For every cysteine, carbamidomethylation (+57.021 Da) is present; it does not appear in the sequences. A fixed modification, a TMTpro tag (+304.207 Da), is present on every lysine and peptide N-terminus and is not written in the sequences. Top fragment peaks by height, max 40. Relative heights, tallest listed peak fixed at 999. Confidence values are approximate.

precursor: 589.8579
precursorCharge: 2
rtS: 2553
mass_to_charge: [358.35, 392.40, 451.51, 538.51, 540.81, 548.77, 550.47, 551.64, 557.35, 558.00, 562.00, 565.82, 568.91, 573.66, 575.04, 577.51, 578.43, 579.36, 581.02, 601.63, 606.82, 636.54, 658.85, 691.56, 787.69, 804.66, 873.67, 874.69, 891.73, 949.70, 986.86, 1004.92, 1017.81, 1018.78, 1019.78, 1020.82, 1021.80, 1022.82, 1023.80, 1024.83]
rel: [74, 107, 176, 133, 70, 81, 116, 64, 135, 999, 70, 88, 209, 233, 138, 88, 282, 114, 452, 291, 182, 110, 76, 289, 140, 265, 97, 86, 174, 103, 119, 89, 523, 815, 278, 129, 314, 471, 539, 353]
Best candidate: SGELISLR - 0.99
Modified residues: only the fixed ones
Molecular formula: C45[13C]7H92N12[15N]2O16
Share of listed intensity explained: 29%
From protein: Sperm-associated antigen 5 (SPAG5, Q96R06)
Protein positions: 1062-1069
Protein's organism: Homo sapiens
Precursor neutral mass: 1177.701 Da
Interpreted peaks: y3-NH3 = 358.35 | b1 = 392.40 | a3 = 550.47 | b3 = 578.43 | b3 isotope = 579.36 | prec-H2O^2 = 581.02 | y5 = 601.63 | b4 = 691.56 | y7 = 787.69 | b5 = 804.66 | b6-H2O = 873.67 | b6 = 891.73 | b7-H2O = 986.86 | b7 = 1004.92

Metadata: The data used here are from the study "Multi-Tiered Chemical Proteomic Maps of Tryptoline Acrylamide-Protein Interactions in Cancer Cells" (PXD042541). The sample is from Homo sapiens. Human cancer cells treated with alkynylated stereoprobes; labelled proteins enriched and analysed by multiplexed chemoproteomic LC-MS/MS on Orbitrap Fusion/Eclipse. Recorded for this sample: strain: Ramos; material: cells. For digestion, trypsin was used. The fragments were produced by CID. MS2 resolution: low (0.5 m/z tolerance).